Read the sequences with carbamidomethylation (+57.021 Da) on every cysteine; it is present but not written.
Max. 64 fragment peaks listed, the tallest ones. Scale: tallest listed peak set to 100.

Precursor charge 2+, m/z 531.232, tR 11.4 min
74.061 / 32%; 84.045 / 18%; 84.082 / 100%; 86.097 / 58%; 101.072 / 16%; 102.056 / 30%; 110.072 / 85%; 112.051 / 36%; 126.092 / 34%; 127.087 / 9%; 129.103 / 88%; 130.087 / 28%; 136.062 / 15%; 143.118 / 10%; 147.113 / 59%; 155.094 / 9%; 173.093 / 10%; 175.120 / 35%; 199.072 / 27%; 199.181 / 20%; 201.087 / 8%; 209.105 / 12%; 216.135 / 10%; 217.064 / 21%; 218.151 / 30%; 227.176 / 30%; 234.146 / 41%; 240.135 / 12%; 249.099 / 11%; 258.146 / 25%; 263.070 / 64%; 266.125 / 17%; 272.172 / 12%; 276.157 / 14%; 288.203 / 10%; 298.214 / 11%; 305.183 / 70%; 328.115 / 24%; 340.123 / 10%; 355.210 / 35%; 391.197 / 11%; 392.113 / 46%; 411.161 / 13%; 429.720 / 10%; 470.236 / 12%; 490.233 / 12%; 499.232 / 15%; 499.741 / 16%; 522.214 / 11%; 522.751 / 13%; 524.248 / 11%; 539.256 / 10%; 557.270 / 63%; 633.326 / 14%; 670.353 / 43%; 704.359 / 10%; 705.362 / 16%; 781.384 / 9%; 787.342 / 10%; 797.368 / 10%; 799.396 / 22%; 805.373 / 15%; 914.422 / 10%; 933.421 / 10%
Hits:
- M[Oxidation]DEISDHAK: confident, 99%
Chemical formula: C42H68N12O18S
Monoisotopic mass: 1060.4495 Da
Intensity explained: 56%
Cleavages seen: 8 of 8
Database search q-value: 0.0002
Protein match: Eukaryotic translation initiation factor 5 (EIF5, P55010)
Location: 216-224
Taxon: Homo sapiens
Precursor neutral mass: 1060.449 Da
Ion assignments:
y1: 147.113
y2: 218.151
y3: 355.210
y4: 470.236
y5: 557.270
y6: 670.353
y7: 799.396
y8: 914.422
b2: 263.070
b3: 392.113
y1-H2O: 129.103
y1-NH3: 130.087
y5-H2O: 539.256
y7-H2O: 781.384
y7-H2O²⁺: 391.197
b2-CH4SO: 199.072
b3-CH4SO: 328.115
p-CH4SO²⁺: 499.232
internal SDHA: 411.161
Imm-E-H2O: 84.045
Imm-K-NH3: 84.082
Imm-L/I: 86.097
Imm-E: 102.056
Imm-H: 110.072

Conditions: Species sampled: Homo sapiens. Conditions of this sample: time: 1 h; method: label-free. Digested with trypsin. Method used for fragmentation: HCD.